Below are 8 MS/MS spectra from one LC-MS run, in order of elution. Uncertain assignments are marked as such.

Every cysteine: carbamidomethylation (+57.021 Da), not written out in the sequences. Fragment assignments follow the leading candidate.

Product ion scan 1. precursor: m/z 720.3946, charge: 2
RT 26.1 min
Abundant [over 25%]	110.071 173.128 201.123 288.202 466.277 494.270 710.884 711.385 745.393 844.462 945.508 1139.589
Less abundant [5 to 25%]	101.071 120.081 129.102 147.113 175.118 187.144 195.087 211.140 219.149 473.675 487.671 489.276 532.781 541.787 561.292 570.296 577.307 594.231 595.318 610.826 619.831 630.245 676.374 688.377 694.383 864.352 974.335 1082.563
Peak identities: y1 (175.118); y5 (489.276); y8 (688.377); y9 (745.393); y10 (844.462); y11 (945.508); y12 (1082.563); y12^2+ (541.787); y13 (1139.589); y13^2+ (570.296); y14^2+ (619.831); y15^2+ (676.374); b2 (201.123); b5 (494.270); b6 (595.318); b7 (694.383); y12-H2O^2+ (532.781); y13-H2O^2+ (561.292); y14-H2O^2+ (610.826); b6-H2O (577.307); a2 (173.128); a5 (466.277); prec-H2O^2+ (710.884); int. GH (195.087); imm(H) (110.071); prec-H2O^2+ M+1 (711.385)
Interpretation: SLVGHTVGGAAGAVSR picked at isotope +1 [firm]

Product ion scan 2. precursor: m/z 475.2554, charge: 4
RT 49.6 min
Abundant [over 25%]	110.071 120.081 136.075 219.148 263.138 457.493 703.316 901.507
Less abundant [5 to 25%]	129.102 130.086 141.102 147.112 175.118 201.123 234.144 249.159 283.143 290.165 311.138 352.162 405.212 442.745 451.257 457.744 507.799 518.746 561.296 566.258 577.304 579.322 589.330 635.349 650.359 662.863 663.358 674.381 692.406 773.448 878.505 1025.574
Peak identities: y1 (147.112); y2 (234.144); y5 (566.258); y6 (703.316); y6^2+ (352.162); y9^2+ (518.746); y15^3+ (577.304); y16^4+ (457.493); y1-H2O (129.102); y1-NH3 (130.086); a2 (141.102); int. PIRPD(me)V (692.406); imm(H) (110.071); imm(F) (120.081); y16^4+ M+1 (457.744)
Interpretation: APIRPD(me)VVSFVHSNMSK [speculative]; or APIR(me)PDVVSFVHSNMSK [speculative]

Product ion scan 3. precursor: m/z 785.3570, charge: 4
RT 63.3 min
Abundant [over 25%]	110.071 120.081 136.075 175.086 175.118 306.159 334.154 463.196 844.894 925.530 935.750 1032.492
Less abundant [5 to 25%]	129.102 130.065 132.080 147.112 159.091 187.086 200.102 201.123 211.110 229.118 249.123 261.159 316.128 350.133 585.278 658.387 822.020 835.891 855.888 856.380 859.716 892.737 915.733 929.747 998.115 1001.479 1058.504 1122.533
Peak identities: y1 (175.118); y5 (658.387); y9 (1032.492); y10^2+ (585.278); y15^2+ (844.894); y22^3+ (822.020); y23^3+ (859.716); y24^3+ (892.737); y25^3+ (935.750); b2 (334.154); b3 (463.196); y15-H2O^2+ (835.891); a2 (306.159); int. IS (201.123); int. EV (229.118); int. WE (316.128); imm(H) (110.071); imm(F) (120.081); imm(Y) (136.075); imm(W) (159.091)
Interpretation: FWEVISDEHGIDPTGTYHGDSDLQLER with a sodium ion in place of a proton (+21.982 Da) (unlocalised) [tentative]

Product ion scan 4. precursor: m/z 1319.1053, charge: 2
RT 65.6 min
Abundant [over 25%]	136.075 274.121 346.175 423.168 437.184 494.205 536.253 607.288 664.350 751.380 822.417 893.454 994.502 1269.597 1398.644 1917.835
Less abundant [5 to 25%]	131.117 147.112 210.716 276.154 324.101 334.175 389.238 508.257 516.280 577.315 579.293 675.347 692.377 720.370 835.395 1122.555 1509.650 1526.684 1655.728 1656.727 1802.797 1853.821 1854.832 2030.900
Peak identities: no ion series assigned
Interpretation: none found

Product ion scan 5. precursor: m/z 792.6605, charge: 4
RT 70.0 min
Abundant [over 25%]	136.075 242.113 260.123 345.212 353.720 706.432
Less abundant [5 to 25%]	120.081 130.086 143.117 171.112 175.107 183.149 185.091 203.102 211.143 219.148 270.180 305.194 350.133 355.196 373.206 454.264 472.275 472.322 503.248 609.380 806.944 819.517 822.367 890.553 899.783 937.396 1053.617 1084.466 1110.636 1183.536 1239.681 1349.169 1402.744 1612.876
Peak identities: y4 (472.322); y5 (609.380); y5^2+ (305.194); y6 (706.432); y6^2+ (353.720); y7 (819.517); y8 (890.553); y9 (1053.617); y10 (1110.636); y11 (1239.681); y12 (1402.744); y14 (1612.876); y14^2+ (806.944); b2 (203.102); b3 (260.123); b4 (373.206); b5 (472.275); b2-H2O (185.091); b3-H2O (242.113); b4-H2O (355.196); b5-H2O (454.264); a2 (175.107); a4 (345.212); int. GI-CO (143.117); int. GI (171.112); int. PI-CO (183.149); int. PI (211.143); int. GIV (270.180); int. YEG (350.133); int. PIYE (503.248); imm(F) (120.081); imm(Y) (136.075)
Interpretation: TTGIVFDS(-h2o)GDGVSHTVPIYEGYALPHAILR [speculative]; or TTGIVFDSGDGVS(-h2o)HTVPIYEGYALPHAILR [speculative]

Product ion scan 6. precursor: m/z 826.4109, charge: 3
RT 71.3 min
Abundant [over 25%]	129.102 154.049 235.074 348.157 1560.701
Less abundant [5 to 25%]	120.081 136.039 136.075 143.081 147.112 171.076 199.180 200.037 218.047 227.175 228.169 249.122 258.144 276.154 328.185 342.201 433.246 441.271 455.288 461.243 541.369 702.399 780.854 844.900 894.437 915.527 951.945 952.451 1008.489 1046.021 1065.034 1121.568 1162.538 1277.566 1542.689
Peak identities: y1 (147.112); y2 (276.154); y6 (702.399); y10 (1162.538); y11 (1277.566); y13 (1560.701); y13^2+ (780.854); y14^2+ (844.900); y15^2+ (894.437); y16^2+ (951.945); y17^2+ (1008.489); y18^2+ (1065.034); y19^2+ (1121.568); b2 (235.074); b3 (348.157); b4 (461.243); y1-H2O (129.102); y2-H2O (258.144); y13-H2O (1542.689); b2-CH4SO (171.076); a4 (433.246); int. II-CO (199.180); int. II (227.175); int. VK (228.169); int. LDV (328.185); int. ILD (342.201); int. ILDV (441.271); int. IILD (455.288); y16^2+ M+1 (952.451)
Interpretation: SM(ox)IILDVKPWDDETDLAEIEK picked at isotope +1 [firm]

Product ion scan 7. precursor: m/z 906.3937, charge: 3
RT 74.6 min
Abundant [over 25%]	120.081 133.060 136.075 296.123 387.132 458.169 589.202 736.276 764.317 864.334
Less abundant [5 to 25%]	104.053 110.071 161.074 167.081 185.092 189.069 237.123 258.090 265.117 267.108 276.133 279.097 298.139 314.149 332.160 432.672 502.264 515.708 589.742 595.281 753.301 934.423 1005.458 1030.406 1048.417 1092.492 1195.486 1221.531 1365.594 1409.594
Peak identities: y1 (133.060); y2 (296.123); y6 (764.317); y8 (934.423); y9 (1005.458); y10 (1092.492); y11 (1221.531); y13 (1409.594); b2 (258.090); b3 (387.132); b4 (458.169); b6 (736.276); b7 (864.334); b9 (1048.417); b10 (1195.486); b12 (1365.594); y2-NH3 (279.097); b9-H2O (1030.406); int. GM-CO (161.074); int. PS-H2O (167.081); int. PS (185.092); int. GM (189.069); int. TY-CO (237.123); int. TY (265.117); int. HE (267.108); int. FQ (276.133); int. PEA (298.139); int. PSF-H2O (314.149); int. PSF (332.160); int. PSFLG (502.264); imm(M) (104.053); imm(H) (110.071); imm(F) (120.081); imm(Y) (136.075)
Interpretation: CPEAMFQPSFLGMESAGIHETTYN [firm]

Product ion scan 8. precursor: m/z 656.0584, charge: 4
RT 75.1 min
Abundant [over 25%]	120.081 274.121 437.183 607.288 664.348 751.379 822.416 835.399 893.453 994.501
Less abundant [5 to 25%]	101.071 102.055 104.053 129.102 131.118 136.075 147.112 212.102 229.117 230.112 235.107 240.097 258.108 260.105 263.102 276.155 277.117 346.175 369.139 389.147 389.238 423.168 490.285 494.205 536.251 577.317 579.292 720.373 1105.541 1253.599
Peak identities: no ion series assigned
Interpretation: no peptide assigned

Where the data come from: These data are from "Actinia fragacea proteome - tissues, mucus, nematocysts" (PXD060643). The sample derives from Actinia fragacea. The digesting enzyme was trypsin. The instrument used was Q Exactive HF.